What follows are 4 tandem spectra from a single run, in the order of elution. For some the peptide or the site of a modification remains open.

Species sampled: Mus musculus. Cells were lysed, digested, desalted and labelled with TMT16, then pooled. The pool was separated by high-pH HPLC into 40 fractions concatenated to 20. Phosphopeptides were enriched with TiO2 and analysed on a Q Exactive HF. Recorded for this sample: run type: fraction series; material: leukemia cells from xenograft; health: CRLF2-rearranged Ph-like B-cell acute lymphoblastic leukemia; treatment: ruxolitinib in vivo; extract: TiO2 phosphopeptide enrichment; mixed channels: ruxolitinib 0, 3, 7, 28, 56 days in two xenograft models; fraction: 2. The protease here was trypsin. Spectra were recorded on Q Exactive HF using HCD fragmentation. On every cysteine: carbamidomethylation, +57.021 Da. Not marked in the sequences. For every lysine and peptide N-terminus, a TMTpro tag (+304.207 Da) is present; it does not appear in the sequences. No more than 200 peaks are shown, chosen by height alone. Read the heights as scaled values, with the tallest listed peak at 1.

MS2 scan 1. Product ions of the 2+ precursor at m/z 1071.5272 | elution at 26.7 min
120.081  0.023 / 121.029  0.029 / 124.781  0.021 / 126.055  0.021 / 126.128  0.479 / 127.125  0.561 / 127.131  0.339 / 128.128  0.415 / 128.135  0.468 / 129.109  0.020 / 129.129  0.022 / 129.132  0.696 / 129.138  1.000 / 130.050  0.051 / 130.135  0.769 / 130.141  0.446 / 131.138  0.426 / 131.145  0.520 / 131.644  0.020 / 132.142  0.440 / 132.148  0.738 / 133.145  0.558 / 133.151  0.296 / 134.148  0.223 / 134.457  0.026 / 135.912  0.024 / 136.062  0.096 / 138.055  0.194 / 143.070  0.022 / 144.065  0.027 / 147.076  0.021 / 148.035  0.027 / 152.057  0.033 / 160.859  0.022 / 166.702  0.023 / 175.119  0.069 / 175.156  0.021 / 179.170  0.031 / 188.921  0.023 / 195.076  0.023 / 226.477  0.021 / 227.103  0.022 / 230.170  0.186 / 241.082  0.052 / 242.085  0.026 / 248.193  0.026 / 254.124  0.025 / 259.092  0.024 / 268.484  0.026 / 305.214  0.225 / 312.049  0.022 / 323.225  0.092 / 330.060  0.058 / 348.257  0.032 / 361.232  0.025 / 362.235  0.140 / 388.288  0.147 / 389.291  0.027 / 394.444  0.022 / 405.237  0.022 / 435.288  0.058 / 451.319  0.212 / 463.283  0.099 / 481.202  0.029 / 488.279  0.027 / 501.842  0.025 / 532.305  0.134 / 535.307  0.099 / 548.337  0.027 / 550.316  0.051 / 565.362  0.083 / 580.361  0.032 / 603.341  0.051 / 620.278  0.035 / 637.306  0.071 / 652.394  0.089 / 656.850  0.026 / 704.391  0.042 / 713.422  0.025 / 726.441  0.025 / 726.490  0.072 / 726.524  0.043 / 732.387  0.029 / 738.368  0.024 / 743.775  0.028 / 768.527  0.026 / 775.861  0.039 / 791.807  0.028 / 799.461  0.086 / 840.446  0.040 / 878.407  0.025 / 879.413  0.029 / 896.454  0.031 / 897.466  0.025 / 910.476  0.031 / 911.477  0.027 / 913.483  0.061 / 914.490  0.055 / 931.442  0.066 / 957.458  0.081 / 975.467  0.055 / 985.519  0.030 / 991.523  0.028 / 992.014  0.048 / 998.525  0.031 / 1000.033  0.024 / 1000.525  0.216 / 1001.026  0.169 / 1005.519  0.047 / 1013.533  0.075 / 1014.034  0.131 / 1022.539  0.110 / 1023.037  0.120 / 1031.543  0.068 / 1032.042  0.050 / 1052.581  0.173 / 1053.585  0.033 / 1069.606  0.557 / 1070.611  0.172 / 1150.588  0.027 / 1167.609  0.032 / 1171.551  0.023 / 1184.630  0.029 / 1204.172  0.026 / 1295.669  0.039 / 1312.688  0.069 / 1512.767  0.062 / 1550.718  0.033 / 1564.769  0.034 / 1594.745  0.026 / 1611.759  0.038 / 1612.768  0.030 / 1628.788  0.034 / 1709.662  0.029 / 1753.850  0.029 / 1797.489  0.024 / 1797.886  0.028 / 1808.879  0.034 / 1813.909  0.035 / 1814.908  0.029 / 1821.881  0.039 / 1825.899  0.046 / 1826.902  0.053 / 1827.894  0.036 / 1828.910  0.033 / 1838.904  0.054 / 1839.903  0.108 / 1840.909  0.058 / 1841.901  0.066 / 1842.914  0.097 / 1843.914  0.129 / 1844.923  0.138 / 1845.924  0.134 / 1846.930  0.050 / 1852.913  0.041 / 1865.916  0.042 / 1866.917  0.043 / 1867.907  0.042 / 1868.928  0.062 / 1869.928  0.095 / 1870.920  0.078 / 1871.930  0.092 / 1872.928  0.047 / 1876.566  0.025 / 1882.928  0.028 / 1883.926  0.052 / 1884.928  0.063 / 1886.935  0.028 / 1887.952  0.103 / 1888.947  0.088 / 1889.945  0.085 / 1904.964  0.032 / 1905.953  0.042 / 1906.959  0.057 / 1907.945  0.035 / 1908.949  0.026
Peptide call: GTS(+79.97)AEQDNRFSNK
Confidence in the match: 99%
Calculated monoisotopic mass: 2141.0400 Da
Explained intensity: 64%
Backbone bonds with an ion: 10 of 12
Protein's organism: Mus musculus
Fragment assignments: 451.319 y1 +K | 565.362 y2 +N | 652.394 y3 +S | 799.461 y4 +F | 1069.606 y6 +NR | 535.307 y6++ | 1184.630 y7 +D | 1312.688 y8 +Q | 656.850 y8++ | 1512.767 y10 +AE | 362.235 b1 +G | 463.283 b2 +T | 548.337 y2-NH3 | 1052.581 y6-NH3 | 1167.609 y7-NH3 | 1295.669 y8-NH3 | 532.305 b3-H3PO4 | 603.341 b4-H3PO4 | 732.387 b5-H3PO4 | 975.467 b7-H3PO4 | 435.288 a2 | 1022.539 prec-H3PO4++ | 120.081 imm. F | 305.214 cleaved tag | 126.128 reporter ion | 127.125 reporter ion | 127.131 reporter ion | 128.128 reporter ion | 128.135 reporter ion | 129.129 reporter ion | 129.132 reporter ion | 129.138 reporter ion | 130.135 reporter ion | 130.141 reporter ion | 131.138 reporter ion | 131.145 reporter ion | 132.142 reporter ion | 132.148 reporter ion | 133.145 reporter ion | 133.151 reporter ion | 134.148 reporter ion | 1023.037 prec-H3PO4++ isotope | 1053.585 y6-NH3 isotope | 1070.611 y6 isotope

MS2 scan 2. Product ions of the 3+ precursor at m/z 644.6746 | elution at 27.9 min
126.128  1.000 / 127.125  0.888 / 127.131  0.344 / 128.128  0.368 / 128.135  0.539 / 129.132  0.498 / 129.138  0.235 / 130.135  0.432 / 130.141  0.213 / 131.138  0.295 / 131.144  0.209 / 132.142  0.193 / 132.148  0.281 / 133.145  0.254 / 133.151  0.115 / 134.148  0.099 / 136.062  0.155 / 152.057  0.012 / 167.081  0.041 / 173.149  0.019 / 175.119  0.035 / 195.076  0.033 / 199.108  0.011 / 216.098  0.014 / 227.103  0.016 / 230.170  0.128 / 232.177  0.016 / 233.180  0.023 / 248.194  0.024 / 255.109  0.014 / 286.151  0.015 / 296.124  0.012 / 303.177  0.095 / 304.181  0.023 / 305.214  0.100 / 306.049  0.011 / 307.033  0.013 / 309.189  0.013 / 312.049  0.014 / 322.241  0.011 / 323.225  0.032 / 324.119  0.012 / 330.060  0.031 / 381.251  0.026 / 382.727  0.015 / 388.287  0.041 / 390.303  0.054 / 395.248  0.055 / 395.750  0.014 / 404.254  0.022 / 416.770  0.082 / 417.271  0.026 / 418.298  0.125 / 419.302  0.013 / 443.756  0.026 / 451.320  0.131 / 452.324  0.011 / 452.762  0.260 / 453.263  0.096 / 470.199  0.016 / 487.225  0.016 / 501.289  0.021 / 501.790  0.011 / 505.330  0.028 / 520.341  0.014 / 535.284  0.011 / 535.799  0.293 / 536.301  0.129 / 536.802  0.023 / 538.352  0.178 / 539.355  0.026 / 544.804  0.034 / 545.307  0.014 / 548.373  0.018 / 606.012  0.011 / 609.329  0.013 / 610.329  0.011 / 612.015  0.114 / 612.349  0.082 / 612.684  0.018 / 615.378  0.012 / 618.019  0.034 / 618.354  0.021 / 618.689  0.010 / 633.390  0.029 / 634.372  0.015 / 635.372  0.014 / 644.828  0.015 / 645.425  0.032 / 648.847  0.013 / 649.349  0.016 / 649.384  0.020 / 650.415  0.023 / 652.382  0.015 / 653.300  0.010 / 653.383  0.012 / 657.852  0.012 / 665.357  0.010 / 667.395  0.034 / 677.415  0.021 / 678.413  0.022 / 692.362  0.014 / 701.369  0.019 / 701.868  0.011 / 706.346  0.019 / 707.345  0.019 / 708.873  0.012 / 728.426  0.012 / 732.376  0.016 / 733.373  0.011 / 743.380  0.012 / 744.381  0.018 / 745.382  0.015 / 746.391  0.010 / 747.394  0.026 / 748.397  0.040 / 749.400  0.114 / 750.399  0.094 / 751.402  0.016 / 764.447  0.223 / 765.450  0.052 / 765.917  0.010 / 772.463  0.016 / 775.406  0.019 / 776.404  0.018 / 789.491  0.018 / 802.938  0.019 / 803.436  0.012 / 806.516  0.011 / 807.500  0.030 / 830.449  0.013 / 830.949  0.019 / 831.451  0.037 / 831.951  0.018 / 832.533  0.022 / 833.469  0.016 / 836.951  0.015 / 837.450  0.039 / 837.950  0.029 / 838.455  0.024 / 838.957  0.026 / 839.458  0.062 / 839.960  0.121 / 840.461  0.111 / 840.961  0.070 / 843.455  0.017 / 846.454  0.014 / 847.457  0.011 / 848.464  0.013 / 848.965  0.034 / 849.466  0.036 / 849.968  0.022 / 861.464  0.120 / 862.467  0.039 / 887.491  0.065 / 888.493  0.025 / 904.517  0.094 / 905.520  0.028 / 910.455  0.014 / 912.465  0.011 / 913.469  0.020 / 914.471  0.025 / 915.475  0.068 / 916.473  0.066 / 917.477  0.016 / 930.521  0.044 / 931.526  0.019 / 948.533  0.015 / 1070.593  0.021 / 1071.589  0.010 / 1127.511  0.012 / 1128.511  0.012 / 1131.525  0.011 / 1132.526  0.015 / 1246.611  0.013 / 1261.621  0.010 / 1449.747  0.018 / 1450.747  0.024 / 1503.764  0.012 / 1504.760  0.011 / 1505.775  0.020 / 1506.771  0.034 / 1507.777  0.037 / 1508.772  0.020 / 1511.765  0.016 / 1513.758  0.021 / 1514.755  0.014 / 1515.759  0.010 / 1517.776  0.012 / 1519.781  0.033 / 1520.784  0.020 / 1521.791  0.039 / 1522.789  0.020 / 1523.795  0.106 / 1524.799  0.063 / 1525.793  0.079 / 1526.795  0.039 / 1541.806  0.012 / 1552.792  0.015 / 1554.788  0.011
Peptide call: ISQRDPS(+79.97)PESK
Confidence in the match: 99%
Calculated monoisotopic mass: 1931.0011 Da
Explained intensity: 69%
Backbone bonds with an ion: 10 of 10
Protein's organism: Mus musculus
Fragment assignments: 451.320 y1 +K | 538.352 y2 +S | 667.395 y3 +E | 764.447 y4 +P | 382.727 y4++ | 418.298 b1 +I | 505.330 b2 +S | 633.390 b3 +Q | 789.491 b4 +R | 395.248 b4++ | 904.517 b5 +D | 452.762 b5++ | 501.289 b6++ +P | 520.341 y2-H2O | 649.384 y3-H2O | 833.469 y5-H3PO4 | 930.521 y6-H3PO4 | 665.357 y9-H3PO4++ | 708.873 y10-H3PO4++ | 615.378 b3-H2O | 772.463 b4-NH3 | 887.491 b5-NH3 | 443.756 b5-H2O++ | 1070.593 b7-H3PO4 | 535.799 b7-H3PO4++ | 648.847 b9-H3PO4++ | 692.362 b10-H3PO4++ | 390.303 a1 | 612.015 prec-H3PO4+++ | 199.108 PE-CO internal | 216.098 SQ internal | 227.103 PE internal | 487.225 SQRD internal | 305.214 cleaved tag | 126.128 reporter ion | 127.125 reporter ion | 127.131 reporter ion | 128.128 reporter ion | 128.135 reporter ion | 129.132 reporter ion | 129.138 reporter ion | 130.135 reporter ion | 130.141 reporter ion | 131.138 reporter ion | 131.144 reporter ion | 132.142 reporter ion | 132.148 reporter ion | 133.145 reporter ion | 133.151 reporter ion | 134.148 reporter ion | 395.750 b4++ isotope | 419.302 b1 isotope | 452.324 y1 isotope | 453.263 b5++ isotope | 501.790 b6++ isotope | 536.301 b7-H3PO4++ isotope | 536.802 b7-H3PO4++ 2nd isotope | 539.355 y2 isotope | 612.349 prec-H3PO4+++ isotope | 612.684 prec-H3PO4+++ 2nd isotope | 649.349 b9-H3PO4++ isotope | 765.450 y4 isotope | 888.493 b5-NH3 isotope | 905.520 b5 isotope | 931.526 y6-H3PO4 isotope | 1071.589 b7-H3PO4 isotope

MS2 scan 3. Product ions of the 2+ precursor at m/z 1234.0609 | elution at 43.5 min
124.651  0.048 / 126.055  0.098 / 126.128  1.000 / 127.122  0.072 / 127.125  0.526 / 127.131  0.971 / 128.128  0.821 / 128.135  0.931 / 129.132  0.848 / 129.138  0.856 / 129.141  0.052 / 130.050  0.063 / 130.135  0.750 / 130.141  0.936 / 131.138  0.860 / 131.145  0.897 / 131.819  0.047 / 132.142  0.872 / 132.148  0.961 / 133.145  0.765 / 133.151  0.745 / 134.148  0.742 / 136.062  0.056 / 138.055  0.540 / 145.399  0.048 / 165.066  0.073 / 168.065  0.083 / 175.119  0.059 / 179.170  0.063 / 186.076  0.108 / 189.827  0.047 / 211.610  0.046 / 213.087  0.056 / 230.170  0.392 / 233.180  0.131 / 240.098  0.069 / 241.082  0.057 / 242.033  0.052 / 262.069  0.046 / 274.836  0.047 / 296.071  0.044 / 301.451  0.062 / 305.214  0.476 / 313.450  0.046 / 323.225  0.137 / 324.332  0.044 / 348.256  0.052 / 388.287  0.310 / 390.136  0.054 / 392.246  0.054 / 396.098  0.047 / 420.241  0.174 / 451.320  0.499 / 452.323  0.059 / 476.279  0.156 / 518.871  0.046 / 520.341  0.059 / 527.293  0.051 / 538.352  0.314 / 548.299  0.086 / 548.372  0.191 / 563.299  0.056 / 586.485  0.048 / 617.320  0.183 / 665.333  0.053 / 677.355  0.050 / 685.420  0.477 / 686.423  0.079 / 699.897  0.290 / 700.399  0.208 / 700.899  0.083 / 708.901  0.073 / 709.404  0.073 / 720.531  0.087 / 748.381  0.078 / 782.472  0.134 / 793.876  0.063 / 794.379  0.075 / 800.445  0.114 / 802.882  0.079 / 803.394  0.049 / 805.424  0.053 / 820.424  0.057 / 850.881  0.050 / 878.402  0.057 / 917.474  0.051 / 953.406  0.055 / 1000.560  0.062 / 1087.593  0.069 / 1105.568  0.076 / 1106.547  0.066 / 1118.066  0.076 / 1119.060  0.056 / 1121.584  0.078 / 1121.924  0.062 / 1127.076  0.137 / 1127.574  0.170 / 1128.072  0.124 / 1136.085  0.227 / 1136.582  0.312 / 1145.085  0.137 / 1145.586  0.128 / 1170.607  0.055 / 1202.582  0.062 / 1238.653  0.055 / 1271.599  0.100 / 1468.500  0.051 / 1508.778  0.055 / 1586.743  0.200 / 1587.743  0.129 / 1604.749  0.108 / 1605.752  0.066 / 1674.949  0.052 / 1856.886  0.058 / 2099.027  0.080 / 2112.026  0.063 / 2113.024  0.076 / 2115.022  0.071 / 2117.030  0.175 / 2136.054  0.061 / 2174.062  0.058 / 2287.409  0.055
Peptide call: GNGSGGS(+79.97)RENS(+79.97)TVDFSK
Confidence in the match: 70%
Also possible: GNGS(+79.97)GGSRENS(+79.97)TVDFSK, 10%; GNGSGGSRENS(+79.97)T(+79.97)VDFSK, 5%
The fragments leave the site open.
Protein's organism: Mus musculus
Fragment assignments under the best match: 451.320 y1 +K | 538.352 y2 +S | 685.420 y3 +F | 800.445 y4 +D | 1000.560 y6 +TV | 476.279 b2 +GN | 677.355 b5 +GSG | 520.341 y2-H2O | 803.394 b7-H3PO4 | 1202.582 b10-H3PO4 | 305.214 cleaved tag | 126.128 reporter ion | 127.122 reporter ion | 127.125 reporter ion | 127.131 reporter ion | 128.128 reporter ion | 128.135 reporter ion | 129.132 reporter ion | 129.138 reporter ion | 129.141 reporter ion | 130.135 reporter ion | 130.141 reporter ion | 131.138 reporter ion | 131.145 reporter ion | 132.142 reporter ion | 132.148 reporter ion | 133.145 reporter ion | 133.151 reporter ion | 134.148 reporter ion | 452.323 y1 isotope | 686.423 y3 isotope

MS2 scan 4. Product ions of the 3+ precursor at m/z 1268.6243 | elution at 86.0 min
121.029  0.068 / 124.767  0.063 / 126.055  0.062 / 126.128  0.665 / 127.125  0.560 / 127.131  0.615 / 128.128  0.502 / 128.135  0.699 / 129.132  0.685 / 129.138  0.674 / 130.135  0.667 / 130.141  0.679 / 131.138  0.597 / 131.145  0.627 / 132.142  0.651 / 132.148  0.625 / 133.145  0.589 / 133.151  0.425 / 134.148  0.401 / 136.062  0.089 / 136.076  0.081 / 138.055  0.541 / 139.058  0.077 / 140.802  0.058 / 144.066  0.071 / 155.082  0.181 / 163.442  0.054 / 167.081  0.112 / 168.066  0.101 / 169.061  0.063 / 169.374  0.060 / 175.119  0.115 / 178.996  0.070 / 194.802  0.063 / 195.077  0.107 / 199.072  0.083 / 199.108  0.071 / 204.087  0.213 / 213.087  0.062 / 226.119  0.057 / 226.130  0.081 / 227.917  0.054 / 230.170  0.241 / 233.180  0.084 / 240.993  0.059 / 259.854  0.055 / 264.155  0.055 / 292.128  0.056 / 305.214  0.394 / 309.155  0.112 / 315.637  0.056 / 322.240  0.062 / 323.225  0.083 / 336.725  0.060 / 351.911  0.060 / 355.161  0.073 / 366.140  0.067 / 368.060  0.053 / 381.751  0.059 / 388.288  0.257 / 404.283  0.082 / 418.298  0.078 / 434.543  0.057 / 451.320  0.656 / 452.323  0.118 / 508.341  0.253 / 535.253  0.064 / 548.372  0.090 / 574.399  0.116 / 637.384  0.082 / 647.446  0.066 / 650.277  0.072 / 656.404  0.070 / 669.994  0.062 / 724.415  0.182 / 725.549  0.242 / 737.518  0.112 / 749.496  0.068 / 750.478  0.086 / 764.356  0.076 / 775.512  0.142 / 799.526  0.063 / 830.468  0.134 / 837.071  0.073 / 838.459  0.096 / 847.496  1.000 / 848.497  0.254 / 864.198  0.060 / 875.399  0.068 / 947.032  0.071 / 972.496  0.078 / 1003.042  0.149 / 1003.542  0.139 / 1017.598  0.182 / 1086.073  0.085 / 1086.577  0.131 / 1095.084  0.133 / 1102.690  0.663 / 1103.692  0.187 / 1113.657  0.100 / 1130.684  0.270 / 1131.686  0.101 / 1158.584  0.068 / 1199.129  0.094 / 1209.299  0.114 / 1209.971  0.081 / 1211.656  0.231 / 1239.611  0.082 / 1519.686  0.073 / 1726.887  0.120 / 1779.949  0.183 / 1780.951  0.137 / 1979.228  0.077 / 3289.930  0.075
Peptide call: LRTGDLGIPPNPEDRS(+79.97)PS(+79.97)PEPIYNSEGK
Confidence in the match: 85%
Also possible: LRTGDLGIPPNPEDRS(+79.97)PSPEPIY(+79.97)NSEGK, 5%
The fragments leave the site open.
Calculated monoisotopic mass: 3802.8465 Da
Explained intensity: 71%
Backbone bonds with an ion: 12 of 27
Protein's organism: Mus musculus
Fragment assignments under the best match: 451.320 y1 +K | 508.341 y2 +G | 637.384 y3 +E | 724.415 y4 +S | 838.459 y5 +N | 1211.656 y8 +PIY | 418.298 b1 +L | 574.399 b2 +R | 847.496 b5 +TGD | 1017.598 b7 +LG | 1130.684 b8 +I | 1779.949 b14 | 830.468 b5-NH3 | 1113.657 b8-NH3 | 1003.042 b16-H3PO4++ | 647.446 a3 | 1102.690 a8 | 309.155 PPN internal | 535.253 PPNPE internal | 650.277 PPNPED internal | 136.076 imm. Y | 305.214 cleaved tag | 126.128 reporter ion | 127.125 reporter ion | 127.131 reporter ion | 128.128 reporter ion | 128.135 reporter ion | 129.132 reporter ion | 129.138 reporter ion | 130.135 reporter ion | 130.141 reporter ion | 131.138 reporter ion | 131.145 reporter ion | 132.142 reporter ion | 132.148 reporter ion | 133.145 reporter ion | 133.151 reporter ion | 134.148 reporter ion | 452.323 y1 isotope | 848.497 b5 isotope | 1003.542 b16-H3PO4++ isotope | 1103.692 a8 isotope | 1131.686 b8 isotope | 1780.951 b14 isotope